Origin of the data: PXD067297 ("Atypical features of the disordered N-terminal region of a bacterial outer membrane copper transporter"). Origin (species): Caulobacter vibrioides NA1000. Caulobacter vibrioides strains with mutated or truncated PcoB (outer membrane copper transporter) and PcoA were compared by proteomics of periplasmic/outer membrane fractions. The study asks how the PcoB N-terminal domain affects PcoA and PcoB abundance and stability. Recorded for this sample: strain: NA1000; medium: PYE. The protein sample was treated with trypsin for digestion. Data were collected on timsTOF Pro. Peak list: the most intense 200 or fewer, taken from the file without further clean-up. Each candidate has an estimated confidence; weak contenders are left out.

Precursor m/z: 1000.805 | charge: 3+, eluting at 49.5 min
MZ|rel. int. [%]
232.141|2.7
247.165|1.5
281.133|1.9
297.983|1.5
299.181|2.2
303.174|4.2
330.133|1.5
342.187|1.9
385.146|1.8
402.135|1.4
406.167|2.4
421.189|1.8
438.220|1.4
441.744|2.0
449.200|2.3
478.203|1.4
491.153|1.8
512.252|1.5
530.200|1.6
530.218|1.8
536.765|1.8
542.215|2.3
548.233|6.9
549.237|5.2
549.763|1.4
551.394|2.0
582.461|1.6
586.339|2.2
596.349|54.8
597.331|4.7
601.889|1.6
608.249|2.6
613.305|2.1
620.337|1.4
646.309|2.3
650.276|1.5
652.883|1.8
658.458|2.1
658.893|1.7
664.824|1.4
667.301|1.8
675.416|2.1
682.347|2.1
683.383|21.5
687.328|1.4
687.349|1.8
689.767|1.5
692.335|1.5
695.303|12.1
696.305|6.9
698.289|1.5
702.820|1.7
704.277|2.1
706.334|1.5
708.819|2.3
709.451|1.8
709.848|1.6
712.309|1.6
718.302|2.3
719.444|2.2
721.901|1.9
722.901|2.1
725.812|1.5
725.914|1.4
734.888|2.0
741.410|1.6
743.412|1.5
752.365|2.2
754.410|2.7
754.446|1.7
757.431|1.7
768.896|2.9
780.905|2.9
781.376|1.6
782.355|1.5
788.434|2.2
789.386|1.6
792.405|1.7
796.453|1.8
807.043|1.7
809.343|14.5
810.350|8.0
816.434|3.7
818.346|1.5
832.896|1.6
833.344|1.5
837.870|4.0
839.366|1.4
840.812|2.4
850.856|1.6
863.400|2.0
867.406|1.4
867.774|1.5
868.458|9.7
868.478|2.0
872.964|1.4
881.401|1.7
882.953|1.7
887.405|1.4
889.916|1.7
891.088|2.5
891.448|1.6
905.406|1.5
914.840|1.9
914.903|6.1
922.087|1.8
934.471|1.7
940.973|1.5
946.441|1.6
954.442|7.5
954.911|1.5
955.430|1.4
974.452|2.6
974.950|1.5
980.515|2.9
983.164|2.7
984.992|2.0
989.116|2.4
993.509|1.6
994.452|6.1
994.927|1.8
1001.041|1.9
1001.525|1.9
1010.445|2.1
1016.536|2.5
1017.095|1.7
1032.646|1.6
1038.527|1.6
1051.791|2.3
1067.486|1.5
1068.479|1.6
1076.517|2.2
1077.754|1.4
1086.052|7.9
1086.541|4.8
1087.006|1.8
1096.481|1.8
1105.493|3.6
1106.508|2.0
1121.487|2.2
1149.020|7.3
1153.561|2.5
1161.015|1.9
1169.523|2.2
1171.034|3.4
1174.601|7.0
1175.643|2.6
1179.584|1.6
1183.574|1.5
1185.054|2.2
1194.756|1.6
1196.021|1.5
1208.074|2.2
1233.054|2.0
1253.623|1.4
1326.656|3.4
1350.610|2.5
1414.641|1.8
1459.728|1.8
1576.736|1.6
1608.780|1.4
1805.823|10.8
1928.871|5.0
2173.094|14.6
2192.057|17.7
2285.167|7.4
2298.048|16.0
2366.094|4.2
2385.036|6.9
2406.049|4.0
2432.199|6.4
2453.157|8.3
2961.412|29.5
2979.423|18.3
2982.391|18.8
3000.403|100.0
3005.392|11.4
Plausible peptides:
1. AEEFAFNPSQDLATGNLTGFNASPPVAGR with a sodium ion in place of a proton (+21.982 Da) (unlocalised), toss-up, 40%
Measured neutral mass: 2999.393 Da
Annotation: 232.141: y2 +GR | 303.174: y3 +A | 596.349: y6 +PPV | 683.383: y7 +S | 754.410: y8 +A | 868.458: y9 +N | 2192.057: y22 | 1153.561: y23 2+ +N | 2453.157: y24 +F | 330.133: b3 +AEE | 548.233: b5 +FA | 695.303: b6 +F | 809.343: b7 +N | 1121.487: b10 +PSQ | 1928.871: b18 | 1253.623: y25-H2O 2+ | 530.218: b5-H2O | 3000.403: parent | 549.237: b5 isotope | 696.305: b6 isotope | 810.350: b7 isotope